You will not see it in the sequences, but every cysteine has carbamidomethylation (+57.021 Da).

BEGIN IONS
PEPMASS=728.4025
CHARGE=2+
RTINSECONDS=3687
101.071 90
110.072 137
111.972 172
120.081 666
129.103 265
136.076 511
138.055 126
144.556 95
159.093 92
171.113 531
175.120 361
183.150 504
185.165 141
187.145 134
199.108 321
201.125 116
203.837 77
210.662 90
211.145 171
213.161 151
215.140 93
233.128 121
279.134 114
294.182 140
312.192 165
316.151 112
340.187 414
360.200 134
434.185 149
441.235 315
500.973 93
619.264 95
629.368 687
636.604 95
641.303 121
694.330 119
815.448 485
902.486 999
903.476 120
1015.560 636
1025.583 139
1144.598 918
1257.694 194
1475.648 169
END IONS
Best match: TPIELSWGVLGAGR - very high, 99%
Chemical formula: C66H106N18O19
Mass error: +1.6 ppm
Backbone bonds with an ion: 8 of 13
Source protein: Lipoprotein (TPE_2738, S5ZXH5)
Observed mass: 1454.790 Da
Peak identities:
159.093 → immonium W
171.113 → a2
175.120 → y1
183.150 → internal PI-CO
185.165 → internal VL-CO
199.108 → b2
201.125 → internal LS
211.145 → internal PI
213.161 → internal VL
294.182 → b3-H2O
312.192 → b3
340.187 → internal PIE
360.200 → y4
441.235 → b4
629.368 → y7
815.448 → y8
902.486 → y9
1015.560 → y10
1144.598 → y11
1257.694 → y12

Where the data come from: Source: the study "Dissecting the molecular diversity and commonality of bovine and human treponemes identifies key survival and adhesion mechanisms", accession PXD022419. Proteins were subjected to digestion with trypsin. The spectra were recorded on Q Exactive.